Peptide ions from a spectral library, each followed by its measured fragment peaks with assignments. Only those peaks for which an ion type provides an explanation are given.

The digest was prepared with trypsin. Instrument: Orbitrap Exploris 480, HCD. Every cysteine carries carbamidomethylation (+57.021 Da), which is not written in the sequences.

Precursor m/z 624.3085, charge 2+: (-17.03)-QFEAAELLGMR
102.05[61.5] = imm(E)
120.08[45.8] = imm(F)
143.12[23.0] = int LG-CO
171.11[21.0] = int LG
173.09[12.0] = int EA-CO
175.12[26.6] = y1
201.09[30.9] = int EA
231.11[32.2] = a2
259.11[47.8] = b2
363.18[79.8] = y3
385.21[15.4] = int AAEL
388.15[79.9] = b3
459.19[84.0] = b4
476.26[51.1] = y4
530.22[35.5] = b5
589.35[55.7] = y5
659.26[34.2] = b6
718.39[100.0] = y6
789.43[98.1] = y7
860.46[54.7] = y8
How sure: firm

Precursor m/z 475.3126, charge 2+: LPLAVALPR
175.12[15.5] = y1
183.15[62.8] = a2
211.14[58.2] = b2
255.14[5.4] = y2-NH3
272.17[7.2] = y2
282.18[24.9] = int PLA
324.23[10.0] = b3
367.27[4.9] = a4
381.25[7.9] = int PLAV
385.25[8.8] = y3
395.27[10.8] = b4
418.77[39.3] = y8 2+
452.29[3.8] = int PLAVA
456.29[36.8] = y4
555.36[51.7] = y5
626.40[100.0] = y6
739.48[77.0] = y7
How sure: firm

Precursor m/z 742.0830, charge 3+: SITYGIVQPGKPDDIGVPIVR
136.08[20.1] = imm(Y)
173.13[100.0] = a2
175.12[16.1] = y1
201.12[43.7] = b2
283.18[32.9] = int PGK
284.16[18.6] = b3-H2O
302.17[22.0] = b3
322.14[16.0] = int TYG
484.32[21.6] = y4
504.24[12.1] = b5-H2O
640.42[18.6] = y6
681.89[63.9] = y13 2+
736.92[10.5] = y14-H2O 2+
737.41[29.2] = y14-NH3 2+
753.50[11.7] = y7
795.46[21.1] = y15 2+
880.51[34.1] = y17 2+
942.50[36.3] = b9-NH3
962.04[18.1] = y18 2+
1012.56[30.8] = y19 2+
1080.61[58.6] = y10
1362.78[41.5] = y13
How sure: firm

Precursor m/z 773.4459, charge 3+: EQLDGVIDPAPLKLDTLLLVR
102.05[17.4] = a1
169.10[5.1] = int PA
175.12[11.8] = y1
229.12[7.8] = int LD
240.10[73.1] = b2-H2O
242.15[11.0] = int QL
258.11[52.9] = b2
272.12[10.8] = int DGV
286.14[17.3] = int LDG
339.24[5.5] = int PLK
353.18[21.7] = b3-H2O
357.21[7.3] = int KLD
371.19[5.7] = b3
385.21[10.5] = int LDGV
468.20[10.5] = b4-H2O
525.23[22.5] = b5-H2O
624.30[10.7] = b6-H2O
640.92[39.6] = y11 2+
676.44[5.2] = y12 2+
714.49[10.0] = y6
724.96[100.0] = y13 2+
782.48[28.5] = y14 2+
829.51[12.4] = y7
839.02[49.0] = y15 2+
888.55[9.3] = y16 2+
917.06[40.6] = y17 2+
942.60[18.5] = y8
974.58[48.5] = y18 2+
1031.12[41.1] = y19 2+
1070.69[9.0] = y9
1280.84[24.7] = y11
1448.92[18.0] = y13
1563.94[6.2] = y14
How sure: firm